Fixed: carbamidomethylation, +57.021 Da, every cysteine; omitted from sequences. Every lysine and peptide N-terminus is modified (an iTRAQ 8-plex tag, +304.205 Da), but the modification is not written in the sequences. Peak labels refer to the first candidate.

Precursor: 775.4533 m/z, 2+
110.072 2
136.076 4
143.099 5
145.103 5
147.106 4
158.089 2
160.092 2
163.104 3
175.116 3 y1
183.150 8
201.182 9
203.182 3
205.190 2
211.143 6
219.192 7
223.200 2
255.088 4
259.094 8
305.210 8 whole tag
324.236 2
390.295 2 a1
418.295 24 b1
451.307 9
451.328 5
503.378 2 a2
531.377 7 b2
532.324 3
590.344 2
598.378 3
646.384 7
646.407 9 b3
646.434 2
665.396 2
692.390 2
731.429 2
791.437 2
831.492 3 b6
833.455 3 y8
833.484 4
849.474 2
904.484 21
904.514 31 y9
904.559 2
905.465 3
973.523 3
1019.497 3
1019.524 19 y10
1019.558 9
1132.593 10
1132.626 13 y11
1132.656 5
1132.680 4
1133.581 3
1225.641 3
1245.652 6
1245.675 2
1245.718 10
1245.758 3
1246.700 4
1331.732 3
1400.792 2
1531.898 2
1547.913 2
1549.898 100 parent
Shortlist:
1) ILN(deam)AGGFIQVGR (99%)
Elemental formula: C63[13C]7H116N19[15N]O19 | Mass error: -0.7 ppm | Observed mass: 1548.892 Da | Order not shown by the fragments: F7-G11

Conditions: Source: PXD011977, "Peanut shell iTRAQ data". Sampled organism(s): Arachis hypogaea. Recorded for this sample: run type: fraction series; material: shell; extract: high-pH reversed-phase peptide fraction; itraq channels: mixed treatment conditions. Cleavage enzyme: trypsin. Data were collected on TripleTOF 5600.